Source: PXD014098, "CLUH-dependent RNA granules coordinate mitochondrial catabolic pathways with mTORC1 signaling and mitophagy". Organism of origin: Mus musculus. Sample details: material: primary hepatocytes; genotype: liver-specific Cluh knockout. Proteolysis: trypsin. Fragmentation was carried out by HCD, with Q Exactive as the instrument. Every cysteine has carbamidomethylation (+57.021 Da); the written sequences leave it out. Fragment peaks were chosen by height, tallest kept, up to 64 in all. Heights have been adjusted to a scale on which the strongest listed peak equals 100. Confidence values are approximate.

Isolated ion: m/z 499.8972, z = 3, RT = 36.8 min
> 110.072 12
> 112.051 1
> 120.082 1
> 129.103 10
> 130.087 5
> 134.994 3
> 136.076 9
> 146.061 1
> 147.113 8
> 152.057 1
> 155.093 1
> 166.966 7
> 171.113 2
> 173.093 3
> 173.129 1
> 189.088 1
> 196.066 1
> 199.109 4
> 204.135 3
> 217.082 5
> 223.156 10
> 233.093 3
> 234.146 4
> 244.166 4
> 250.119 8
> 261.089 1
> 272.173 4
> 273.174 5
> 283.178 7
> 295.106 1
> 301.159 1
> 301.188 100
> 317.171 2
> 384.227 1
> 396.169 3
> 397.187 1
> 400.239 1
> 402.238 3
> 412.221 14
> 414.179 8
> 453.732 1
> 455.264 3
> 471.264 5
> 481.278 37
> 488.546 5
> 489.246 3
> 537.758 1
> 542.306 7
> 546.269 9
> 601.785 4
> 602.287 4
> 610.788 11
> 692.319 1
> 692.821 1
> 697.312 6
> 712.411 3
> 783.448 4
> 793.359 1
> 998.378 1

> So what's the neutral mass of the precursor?
The neutral mass is 1496.670 Da, from (m/z − 1.00728) × 3.

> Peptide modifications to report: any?
No, none to report.

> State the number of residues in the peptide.
It has 12 residues.

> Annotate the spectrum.
- y1-H2O, 129.103
- y1-NH3, 130.087
- Y immonium, 136.076
- y1, 147.113
- y3-H2O^2, 173.093
- y2, 234.146
- a2, 250.119
- b2-NH3, 261.089
- y5^2, 317.171
- y6^2, 397.187
- y7^2, 453.732
- y8^2, 489.246
- y9-NH3^2, 537.758
- y9^2, 546.269
- y10-H2O^2, 601.785
- y10-H2O^2 13C, 602.287
- y10^2, 610.788
- y11^2, 692.319
- y11^2 13C, 692.821
- y6, 793.359

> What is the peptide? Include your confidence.
1. NYENALCRNESK (0.99)

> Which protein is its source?
Cytochrome c oxidase assembly protein COX19 (Cox19, Q8K0C8), residues 45 to 56.

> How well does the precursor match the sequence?
The calculated m/z equals 499.8965; accordingly, the error equals +1.3 ppm.

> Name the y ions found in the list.
y1, y2, y5, y6, y7, y8, y9, y10 and y11.